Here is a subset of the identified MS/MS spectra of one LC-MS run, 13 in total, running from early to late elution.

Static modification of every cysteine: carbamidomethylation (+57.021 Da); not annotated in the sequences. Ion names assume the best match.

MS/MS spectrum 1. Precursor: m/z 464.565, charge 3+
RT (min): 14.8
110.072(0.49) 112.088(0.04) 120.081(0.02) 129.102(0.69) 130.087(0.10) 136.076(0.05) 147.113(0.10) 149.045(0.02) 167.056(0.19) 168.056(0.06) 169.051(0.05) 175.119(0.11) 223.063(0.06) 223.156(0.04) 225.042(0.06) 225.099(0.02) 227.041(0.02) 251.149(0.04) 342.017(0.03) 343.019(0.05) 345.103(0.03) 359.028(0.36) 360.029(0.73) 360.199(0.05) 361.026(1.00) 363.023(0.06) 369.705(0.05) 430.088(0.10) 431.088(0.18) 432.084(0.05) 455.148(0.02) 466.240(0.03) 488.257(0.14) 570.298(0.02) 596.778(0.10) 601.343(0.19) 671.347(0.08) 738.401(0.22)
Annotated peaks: 110.07 = imm(H), 112.09 = imm(R-NH3), 175.12 = y1, 360.20 = y3, 369.71 = y6++, 488.26 = y4, 596.78 = y10++, 601.34 = y5, 738.40 = y6
Peptide: AKDDSHHLQGQR
Chance of being right: 99%
Other possibilities: none found
Chemical formula: C56H90N22O20

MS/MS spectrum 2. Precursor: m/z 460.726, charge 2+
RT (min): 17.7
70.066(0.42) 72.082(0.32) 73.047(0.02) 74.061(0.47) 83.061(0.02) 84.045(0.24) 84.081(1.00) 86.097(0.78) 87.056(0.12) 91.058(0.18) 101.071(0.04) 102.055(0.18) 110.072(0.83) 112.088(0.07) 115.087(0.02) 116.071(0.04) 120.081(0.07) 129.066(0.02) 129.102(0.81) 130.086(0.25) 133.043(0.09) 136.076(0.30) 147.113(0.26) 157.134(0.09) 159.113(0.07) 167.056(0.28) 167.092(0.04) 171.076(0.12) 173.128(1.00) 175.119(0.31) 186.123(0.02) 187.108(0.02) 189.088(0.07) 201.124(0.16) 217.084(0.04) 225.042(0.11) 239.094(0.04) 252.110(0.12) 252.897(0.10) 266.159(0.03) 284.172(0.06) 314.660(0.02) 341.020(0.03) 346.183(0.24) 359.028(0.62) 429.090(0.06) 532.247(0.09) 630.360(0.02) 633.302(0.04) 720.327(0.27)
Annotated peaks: 74.06 = imm(T), 86.10 = imm(L/I), 87.06 = imm(N), 112.09 = imm(R-NH3), 173.13 = a2, 175.12 = y1, 201.12 = b2, 346.18 = y3, 532.25 = y5, 720.33 = y7
Peptide: SLSTADGNR
Chance of being right: 98%
Other possibilities: none found
Chemical formula: C35H61N13O16

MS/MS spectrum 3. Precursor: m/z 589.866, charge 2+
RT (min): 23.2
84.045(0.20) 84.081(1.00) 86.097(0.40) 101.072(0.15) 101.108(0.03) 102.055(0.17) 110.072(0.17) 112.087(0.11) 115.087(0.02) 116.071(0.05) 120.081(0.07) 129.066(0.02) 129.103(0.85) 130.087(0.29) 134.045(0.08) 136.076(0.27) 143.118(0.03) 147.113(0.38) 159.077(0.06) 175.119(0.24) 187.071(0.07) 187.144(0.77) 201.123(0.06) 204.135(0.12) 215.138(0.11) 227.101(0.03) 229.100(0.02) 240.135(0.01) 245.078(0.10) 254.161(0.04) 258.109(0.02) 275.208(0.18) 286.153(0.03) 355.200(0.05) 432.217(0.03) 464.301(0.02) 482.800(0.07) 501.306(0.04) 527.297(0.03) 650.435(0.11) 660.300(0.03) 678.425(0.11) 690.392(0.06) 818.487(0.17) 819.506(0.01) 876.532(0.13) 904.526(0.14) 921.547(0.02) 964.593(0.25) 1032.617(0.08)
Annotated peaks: 84.05 = imm(E-H2O), 84.08 = imm(K-NH3), 86.10 = imm(L/I), 101.11 = imm(K), 102.06 = imm(E), 112.09 = imm(R-NH3), 129.10 = y1-H2O, 130.09 = y1-NH3, 147.11 = y1, 187.14 = a2, 215.14 = b2, 275.21 = y2, 355.20 = int PEK, 464.30 = int IPRP, 482.80 = y8++, 501.31 = y4, 650.44 = a6, 678.43 = b6, 690.39 = int PRPIPE, 876.53 = a8, 904.53 = b8, 964.59 = y8, 1032.62 = b9
Peptide: TIPRPIPEKK
Chance of being right: 90%
Other possibilities: none found
Chemical formula: C54H95N15O14

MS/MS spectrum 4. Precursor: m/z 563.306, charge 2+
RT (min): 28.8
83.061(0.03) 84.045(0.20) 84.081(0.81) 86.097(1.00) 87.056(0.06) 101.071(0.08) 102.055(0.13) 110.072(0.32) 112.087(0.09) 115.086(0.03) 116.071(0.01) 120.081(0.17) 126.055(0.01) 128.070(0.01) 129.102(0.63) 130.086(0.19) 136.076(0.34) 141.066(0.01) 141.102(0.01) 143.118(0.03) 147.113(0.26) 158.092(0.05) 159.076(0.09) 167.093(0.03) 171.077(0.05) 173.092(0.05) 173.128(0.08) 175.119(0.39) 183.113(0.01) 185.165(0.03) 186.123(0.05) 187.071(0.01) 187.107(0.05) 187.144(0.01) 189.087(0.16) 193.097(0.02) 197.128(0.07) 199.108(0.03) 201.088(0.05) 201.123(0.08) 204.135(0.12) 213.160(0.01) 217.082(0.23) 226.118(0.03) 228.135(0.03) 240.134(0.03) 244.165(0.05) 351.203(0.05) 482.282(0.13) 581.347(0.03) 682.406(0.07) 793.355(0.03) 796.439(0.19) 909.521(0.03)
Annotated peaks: 84.05 = imm(E-H2O), 86.10 = imm(L/I), 87.06 = imm(N), 102.06 = imm(E), 110.07 = imm(H), 112.09 = imm(R-NH3), 158.09 = y1-NH3, 175.12 = y1, 189.09 = a2, 217.08 = b2, 482.28 = y4, 581.35 = y5, 682.41 = y6, 796.44 = y7, 909.52 = y8
Peptide: SEINTVGHIR
Chance of being right: 99%
Other possibilities: none found
Chemical formula: C47H80N16O16

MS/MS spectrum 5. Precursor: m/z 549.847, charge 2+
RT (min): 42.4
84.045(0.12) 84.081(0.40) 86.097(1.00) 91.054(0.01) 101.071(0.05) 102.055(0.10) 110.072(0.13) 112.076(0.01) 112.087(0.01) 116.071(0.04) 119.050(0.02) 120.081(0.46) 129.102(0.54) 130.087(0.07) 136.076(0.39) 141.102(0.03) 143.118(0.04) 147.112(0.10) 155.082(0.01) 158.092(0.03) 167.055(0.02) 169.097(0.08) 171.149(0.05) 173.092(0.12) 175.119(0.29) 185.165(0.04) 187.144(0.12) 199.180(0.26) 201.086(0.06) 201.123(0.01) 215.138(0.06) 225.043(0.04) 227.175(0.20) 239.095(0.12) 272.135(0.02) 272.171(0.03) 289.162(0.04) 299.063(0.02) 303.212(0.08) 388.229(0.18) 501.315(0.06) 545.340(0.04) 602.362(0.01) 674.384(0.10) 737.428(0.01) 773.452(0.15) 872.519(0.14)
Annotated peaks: 84.05 = imm(E-H2O), 84.08 = imm(K-NH3), 86.10 = imm(L/I), 102.06 = imm(E), 112.09 = imm(R-NH3), 158.09 = y1-NH3, 175.12 = y1, 199.18 = a2, 227.18 = b2, 303.21 = y2, 545.34 = y4, 674.38 = y5, 773.45 = y6, 872.52 = y7
Peptide: LLVVEIEKR
Chance of being right: 99%
Other possibilities: none found
Chemical formula: C50H91N13O14

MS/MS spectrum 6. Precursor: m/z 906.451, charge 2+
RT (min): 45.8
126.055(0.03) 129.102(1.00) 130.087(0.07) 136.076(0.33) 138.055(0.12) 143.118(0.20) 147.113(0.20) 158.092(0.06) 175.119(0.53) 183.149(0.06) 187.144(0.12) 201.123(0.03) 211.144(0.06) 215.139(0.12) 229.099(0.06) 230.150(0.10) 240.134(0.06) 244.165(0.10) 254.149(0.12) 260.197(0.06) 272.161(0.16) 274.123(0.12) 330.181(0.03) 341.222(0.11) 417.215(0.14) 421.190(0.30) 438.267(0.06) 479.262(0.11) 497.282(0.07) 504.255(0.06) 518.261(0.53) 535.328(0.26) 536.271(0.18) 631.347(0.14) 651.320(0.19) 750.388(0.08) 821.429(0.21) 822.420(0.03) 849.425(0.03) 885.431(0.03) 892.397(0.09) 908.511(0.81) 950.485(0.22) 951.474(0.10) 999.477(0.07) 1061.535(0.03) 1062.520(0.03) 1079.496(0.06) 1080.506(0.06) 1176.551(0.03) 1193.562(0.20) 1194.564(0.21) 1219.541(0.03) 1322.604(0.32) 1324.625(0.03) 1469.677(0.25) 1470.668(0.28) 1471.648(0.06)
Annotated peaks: 158.09 = y1-NH3, 175.12 = y1, 187.14 = a2, 215.14 = b2, 504.26 = y4, 651.32 = y5, 750.39 = y6, 821.43 = y7, 950.49 = y8, 1062.52 = b9, 1079.50 = y9, 1080.51 = y9 isotope, 1176.55 = y10-NH3, 1193.56 = y10, 1194.56 = y10 isotope, 1322.60 = y11, 1469.68 = y12, 1470.67 = y12 isotope
Peptide: LTKFENEEAVFNSQR
Chance of being right: 99%
Other possibilities: none found
Chemical formula: C79H122N22O27

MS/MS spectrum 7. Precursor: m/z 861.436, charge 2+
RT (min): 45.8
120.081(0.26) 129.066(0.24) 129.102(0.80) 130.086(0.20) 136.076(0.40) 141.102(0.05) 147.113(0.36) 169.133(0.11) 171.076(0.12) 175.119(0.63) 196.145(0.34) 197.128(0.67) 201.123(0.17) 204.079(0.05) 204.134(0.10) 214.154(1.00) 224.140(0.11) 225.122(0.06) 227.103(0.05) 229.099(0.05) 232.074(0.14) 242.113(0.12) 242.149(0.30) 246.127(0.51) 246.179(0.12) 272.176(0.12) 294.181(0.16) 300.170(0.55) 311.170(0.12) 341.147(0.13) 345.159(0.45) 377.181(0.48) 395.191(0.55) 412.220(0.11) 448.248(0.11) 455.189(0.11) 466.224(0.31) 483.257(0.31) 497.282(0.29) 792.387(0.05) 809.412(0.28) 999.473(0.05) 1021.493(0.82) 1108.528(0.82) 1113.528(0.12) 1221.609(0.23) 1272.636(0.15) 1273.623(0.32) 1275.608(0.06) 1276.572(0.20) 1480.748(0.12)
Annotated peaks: 120.08 = imm(F), 129.10 = y1-H2O, 130.09 = y1-NH3, 147.11 = y1, 214.15 = a2, 224.14 = b2-H2O, 225.12 = b2-NH3, 242.15 = b2, 294.18 = y2, 311.17 = b3-H2O, 341.15 = int PDQ, 412.22 = b4-H2O, 448.25 = y4-H2O, 455.19 = int PDQN, 483.26 = b5-H2O, 792.39 = y7-NH3, 809.41 = y7, 1021.49 = y9, 1108.53 = y10, 1221.61 = y11, 1275.61 = y12-NH3
Peptide: QISTAISPDQNTTAFK
Chance of being right: 90%
Other possibilities: none found
Chemical formula: C74H120N20O27; Protein match: Protein LIKE COV 2 (LCV2, Q9C8C1)

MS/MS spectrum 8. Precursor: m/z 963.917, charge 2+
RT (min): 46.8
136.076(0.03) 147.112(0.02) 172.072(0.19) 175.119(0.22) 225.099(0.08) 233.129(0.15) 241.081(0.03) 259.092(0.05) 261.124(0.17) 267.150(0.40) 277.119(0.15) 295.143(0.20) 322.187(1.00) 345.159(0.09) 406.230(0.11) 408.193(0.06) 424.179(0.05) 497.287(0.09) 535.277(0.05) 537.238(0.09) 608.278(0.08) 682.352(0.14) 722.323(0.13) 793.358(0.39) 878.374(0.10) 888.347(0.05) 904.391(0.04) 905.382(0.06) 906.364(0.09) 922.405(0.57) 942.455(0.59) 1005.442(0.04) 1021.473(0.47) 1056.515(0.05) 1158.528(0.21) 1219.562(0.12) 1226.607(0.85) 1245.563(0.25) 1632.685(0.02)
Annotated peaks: 172.07 = int NG, 175.12 = y1, 225.10 = int SH, 241.08 = int EE-H2O, 259.09 = int EE, 267.15 = a2, 277.12 = int FE, 295.14 = b2, 322.19 = y2, 608.28 = y5, 722.32 = y6, 793.36 = y7, 878.37 = a7, 888.35 = b7-H2O, 904.39 = y8-H2O, 905.38 = y8-NH3, 906.36 = b7, 922.41 = y8, 1005.44 = b8, 1021.47 = y9, 1158.53 = y10, 1245.56 = y11, 1632.69 = y14
Peptide: FFEEESHVEANGNDFR
Chance of being right: 99%
Other possibilities: none found
Chemical formula: C84H115N23O30

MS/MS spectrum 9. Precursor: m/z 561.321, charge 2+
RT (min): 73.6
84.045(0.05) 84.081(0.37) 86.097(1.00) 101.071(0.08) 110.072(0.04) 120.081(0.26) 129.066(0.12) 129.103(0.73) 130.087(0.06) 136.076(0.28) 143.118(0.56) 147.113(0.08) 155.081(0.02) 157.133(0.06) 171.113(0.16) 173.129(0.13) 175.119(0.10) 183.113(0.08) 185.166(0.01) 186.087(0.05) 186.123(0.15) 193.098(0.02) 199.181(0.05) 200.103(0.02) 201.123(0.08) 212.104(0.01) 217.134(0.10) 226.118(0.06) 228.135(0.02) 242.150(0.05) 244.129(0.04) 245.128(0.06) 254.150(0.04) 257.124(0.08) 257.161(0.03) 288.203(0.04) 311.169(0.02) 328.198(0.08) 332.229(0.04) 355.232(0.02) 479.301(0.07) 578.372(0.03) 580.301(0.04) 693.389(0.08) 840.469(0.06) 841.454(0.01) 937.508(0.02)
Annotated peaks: 84.05 = imm(E-H2O), 86.10 = imm(L/I), 120.08 = imm(F), 136.08 = imm(Y), 157.13 = a2, 175.12 = y1, 288.20 = y2, 580.30 = y4, 693.39 = y5, 840.47 = y6, 937.51 = y7
Peptide: ALPFLYELR
Chance of being right: 99%
Other possibilities: none found
Chemical formula: C55H84N12O13

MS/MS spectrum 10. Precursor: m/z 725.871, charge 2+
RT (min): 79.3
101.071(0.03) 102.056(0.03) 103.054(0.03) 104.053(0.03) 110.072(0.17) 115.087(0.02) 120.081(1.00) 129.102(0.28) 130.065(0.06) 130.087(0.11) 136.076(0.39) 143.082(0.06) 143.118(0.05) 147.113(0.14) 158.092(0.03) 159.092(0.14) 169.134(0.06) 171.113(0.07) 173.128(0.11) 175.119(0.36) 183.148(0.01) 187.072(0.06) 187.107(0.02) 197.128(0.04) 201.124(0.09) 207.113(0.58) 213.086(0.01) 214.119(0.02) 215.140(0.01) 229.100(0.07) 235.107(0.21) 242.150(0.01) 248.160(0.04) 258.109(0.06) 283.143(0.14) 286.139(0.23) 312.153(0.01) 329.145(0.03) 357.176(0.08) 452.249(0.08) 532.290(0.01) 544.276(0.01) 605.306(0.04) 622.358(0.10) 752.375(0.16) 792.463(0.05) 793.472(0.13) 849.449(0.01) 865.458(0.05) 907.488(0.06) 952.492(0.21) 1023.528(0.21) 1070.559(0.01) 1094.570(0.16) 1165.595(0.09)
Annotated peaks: 104.05 = imm(M), 115.09 = int AA-CO, 120.08 = imm(F), 143.08 = int AA, 143.12 = int VA-CO, 158.09 = y1-NH3, 171.11 = int VA, 173.13 = int SI-CO, 175.12 = y1, 187.07 = b2, 201.12 = int SI, 214.12 = int AAA, 242.15 = int VAA, 286.14 = b3, 357.18 = b4, 605.31 = y5, 752.38 = y6, 865.46 = y7, 952.49 = y8, 1023.53 = y9, 1094.57 = y10, 1165.60 = y11
Peptide: ADVAAASIFAIMDR
Chance of being right: 99%
Other possibilities: none found
Chemical formula: C63H103N17O20S

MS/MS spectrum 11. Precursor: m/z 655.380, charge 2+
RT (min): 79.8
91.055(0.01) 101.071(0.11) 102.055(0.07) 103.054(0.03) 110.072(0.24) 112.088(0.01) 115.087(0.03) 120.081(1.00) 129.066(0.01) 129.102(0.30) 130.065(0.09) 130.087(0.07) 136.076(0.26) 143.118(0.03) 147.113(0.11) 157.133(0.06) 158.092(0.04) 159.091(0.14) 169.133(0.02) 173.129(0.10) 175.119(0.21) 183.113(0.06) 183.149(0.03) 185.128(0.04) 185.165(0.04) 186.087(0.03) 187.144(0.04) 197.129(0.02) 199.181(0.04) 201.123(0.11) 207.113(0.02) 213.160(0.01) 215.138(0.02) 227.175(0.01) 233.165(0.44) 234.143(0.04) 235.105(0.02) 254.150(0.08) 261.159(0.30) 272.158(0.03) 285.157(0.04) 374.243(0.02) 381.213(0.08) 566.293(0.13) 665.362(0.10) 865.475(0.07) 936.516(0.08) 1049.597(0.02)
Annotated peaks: 101.07 = imm(Q), 120.08 = imm(F), 129.10 = y1-H2O, 130.09 = y1-NH3, 147.11 = y1, 157.13 = int IA-CO, 158.09 = int GQ-CO, 173.13 = int SI-CO, 183.11 = int SI-H2O, 185.13 = int IA, 185.17 = int IV-CO, 186.09 = int GQ, 199.18 = int LI-CO, 201.12 = int SI, 207.11 = int FS-CO, 213.16 = int IV, 227.18 = int LI, 233.17 = a2, 234.14 = y2, 235.11 = int FS, 254.15 = int IAS-H2O, 261.16 = b2, 272.16 = int IAS, 285.16 = int VGQ, 374.24 = b3, 381.21 = y3, 566.29 = y5, 665.36 = y6, 865.48 = y8, 936.52 = y9, 1049.60 = y10
Peptide: FLIASIVGQFSK
Chance of being right: 99%
Other possibilities: none found
Chemical formula: C63H100N14O16

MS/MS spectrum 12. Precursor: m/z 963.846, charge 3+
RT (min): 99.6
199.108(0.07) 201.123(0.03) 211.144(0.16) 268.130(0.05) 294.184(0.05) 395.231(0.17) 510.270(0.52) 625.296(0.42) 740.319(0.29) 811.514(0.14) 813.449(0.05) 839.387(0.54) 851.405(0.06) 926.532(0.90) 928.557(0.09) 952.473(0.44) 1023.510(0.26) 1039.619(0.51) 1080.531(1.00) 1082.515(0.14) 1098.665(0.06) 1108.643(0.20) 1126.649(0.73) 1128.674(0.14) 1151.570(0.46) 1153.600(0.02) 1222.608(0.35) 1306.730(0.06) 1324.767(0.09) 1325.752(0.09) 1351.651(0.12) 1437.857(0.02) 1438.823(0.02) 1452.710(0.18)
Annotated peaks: 199.11 = int PT, 201.12 = b2, 510.27 = y4, 625.30 = y5, 740.32 = y6, 811.51 = b7, 839.39 = y7, 926.53 = b8, 952.47 = y8, 1023.51 = y9, 1039.62 = b9, 1080.53 = y10, 1108.64 = b10-H2O, 1126.65 = b10, 1151.57 = y11, 1222.61 = y12, 1306.73 = b12-H2O, 1324.77 = b12, 1351.65 = y13, 1437.86 = b13, 1452.71 = y14
Peptide: LSLRDLLDISPTLTEAAGAIVDDSFTR
Chance of being right: 99%
Other possibilities: none found
Chemical formula: C126H209N33O44; Protein match: Glycerol-3-phosphate acyltransferase 9 (GPAT9, Q8GWG0)

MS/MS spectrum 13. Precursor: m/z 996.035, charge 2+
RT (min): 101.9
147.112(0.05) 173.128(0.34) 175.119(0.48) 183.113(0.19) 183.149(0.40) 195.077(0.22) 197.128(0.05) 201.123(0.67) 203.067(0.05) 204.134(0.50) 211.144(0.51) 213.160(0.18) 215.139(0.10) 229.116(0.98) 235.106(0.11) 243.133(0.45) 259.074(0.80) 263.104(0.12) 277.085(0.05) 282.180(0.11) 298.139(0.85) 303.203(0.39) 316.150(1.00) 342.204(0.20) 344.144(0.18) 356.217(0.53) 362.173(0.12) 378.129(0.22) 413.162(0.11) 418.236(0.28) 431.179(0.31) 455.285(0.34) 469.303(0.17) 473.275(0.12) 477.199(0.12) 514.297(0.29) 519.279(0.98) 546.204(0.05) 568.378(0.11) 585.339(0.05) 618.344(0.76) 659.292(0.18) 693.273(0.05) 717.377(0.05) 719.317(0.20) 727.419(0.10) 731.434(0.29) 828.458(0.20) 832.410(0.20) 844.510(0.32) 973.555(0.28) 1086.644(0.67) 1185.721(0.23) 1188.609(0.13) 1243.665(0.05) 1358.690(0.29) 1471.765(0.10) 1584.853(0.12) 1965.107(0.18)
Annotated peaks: 147.11 = y1, 201.12 = a2, 203.07 = int DS, 204.13 = y2, 213.16 = int VL, 215.14 = int LE-CO, 229.12 = b2, 235.11 = int DF-CO, 243.13 = int LE, 263.10 = int DF, 298.14 = b3-H2O, 303.20 = y3, 316.15 = b3, 342.20 = int VLE, 344.14 = int LDD, 356.22 = int LEL, 362.17 = int DFV, 378.13 = int DDF, 418.24 = y4, 431.18 = int DSLD, 455.29 = int VLEL, 469.30 = int LELI, 477.20 = int DDFV, 519.28 = y5, 618.34 = y6, 659.29 = b6, 731.43 = y7, 844.51 = y8, 973.56 = y9, 1086.64 = y10, 1185.72 = y11
Peptide: IDSLDDFVLELIVTDVGK
Chance of being right: 99%
Other possibilities: none found
Chemical formula: C90H147N19O31

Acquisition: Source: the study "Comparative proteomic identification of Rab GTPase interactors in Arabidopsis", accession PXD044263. Species: Arabidopsis thaliana. The study sought candidate interactors of post-Golgi Rab GTPases in Arabidopsis roots. GFP-tagged RAB-A5c, RAB-A2a and RAB-G3f were pulled down with anti-GFP beads from crosslinked microsomes, with untagged wild-type Col-0 plants as control, about three replicates per line. Interactor lists were ranked by comparing the proteomes. Experimental condition: strain: Col-0; material: roots; treatment: naphthyl acetic acid; dose: 5 µM; time: 3 days after treatment (17 days growth); medium: 0.3x Murashige and Skoog, 1% sucrose, liquid; extract: anti-GFP co-immunoprecipitation of crosslinked microsomes. The proteins were cleaved with trypsin. For these measurements the instrument was Q Exactive.